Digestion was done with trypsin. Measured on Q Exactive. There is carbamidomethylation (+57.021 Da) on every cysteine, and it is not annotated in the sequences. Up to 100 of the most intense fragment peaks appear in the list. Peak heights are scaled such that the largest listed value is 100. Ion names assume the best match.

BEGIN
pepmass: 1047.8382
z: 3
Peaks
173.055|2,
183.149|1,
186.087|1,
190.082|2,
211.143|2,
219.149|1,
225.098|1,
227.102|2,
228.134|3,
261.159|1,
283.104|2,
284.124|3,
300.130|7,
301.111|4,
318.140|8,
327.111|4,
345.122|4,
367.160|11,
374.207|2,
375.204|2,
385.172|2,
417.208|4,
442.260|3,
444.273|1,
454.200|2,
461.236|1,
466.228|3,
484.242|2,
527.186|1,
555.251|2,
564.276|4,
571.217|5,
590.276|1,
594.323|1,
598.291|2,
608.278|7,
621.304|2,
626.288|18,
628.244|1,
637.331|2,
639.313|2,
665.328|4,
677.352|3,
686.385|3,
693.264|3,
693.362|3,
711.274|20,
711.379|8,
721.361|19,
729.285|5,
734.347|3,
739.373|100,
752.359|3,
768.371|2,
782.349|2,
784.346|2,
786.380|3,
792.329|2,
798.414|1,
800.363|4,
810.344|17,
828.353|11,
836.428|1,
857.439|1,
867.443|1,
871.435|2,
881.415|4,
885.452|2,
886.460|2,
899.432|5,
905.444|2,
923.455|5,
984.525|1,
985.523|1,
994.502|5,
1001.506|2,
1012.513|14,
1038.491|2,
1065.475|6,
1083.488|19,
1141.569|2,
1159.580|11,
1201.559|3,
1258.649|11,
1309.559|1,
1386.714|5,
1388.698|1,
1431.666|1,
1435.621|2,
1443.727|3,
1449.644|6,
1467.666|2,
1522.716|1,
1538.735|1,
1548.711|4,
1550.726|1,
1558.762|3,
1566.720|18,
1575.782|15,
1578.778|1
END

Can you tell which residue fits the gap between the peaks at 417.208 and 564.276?
The match is phenylalanine (F): gap 147.068, residue mass 147.068.

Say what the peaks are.
190.082 = y2, 318.140 = y3, 417.208 = y4, 564.276 = y5, 1575.782 = y14, 225.098 = b2, 454.200 = b4, 555.251 = b5, 626.288 = b6, 739.373 = b7, 836.428 = b8, 923.455 = b9, 1083.488 = b10, 1566.720 = b15, 173.055 = y2-NH3, 300.130 = y3-H2O, 301.111 = y3-NH3, 1558.762 = y14-NH3, 608.278 = b6-H2O, 721.361 = b7-H2O, 905.444 = b9-H2O, 1065.475 = b10-H2O, 1449.644 = b14-H2O, 1548.711 = b15-H2O, 598.291 = a6, 711.379 = a7, 183.149 = int IP-CO, 186.087 = int QG, 211.143 = int IP, 227.102 = int PE, 228.134 = int VQ, 261.159 = int FL, 284.124 = int PEG, 327.111 = int PSC-H2O, 345.122 = int PSC, 374.207 = int PLY, 375.204 = int FVQ, 385.172 = int PEGT, 461.236 = int PLYS, 484.242 = int PEGTV, 571.217 = int PSCPE, 665.328 = int PLYSGF

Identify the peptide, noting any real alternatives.
1) HSQTTAIPSCPEGTVPLYSGFSFLFVQGN (prob. 0.99)

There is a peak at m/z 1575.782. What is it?
The ion y14 gives the peak at m/z 1575.782; it corresponds to the last 14 residues (PLYSGFSFLFVQGN), charge 1+.

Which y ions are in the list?
y2, y3, y4, y5 and y14.

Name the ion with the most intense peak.
m/z 739.373 corresponds to b7, i.e. the first 7 residues (HSQTTAI), charge 1+.

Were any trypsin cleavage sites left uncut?
It has none.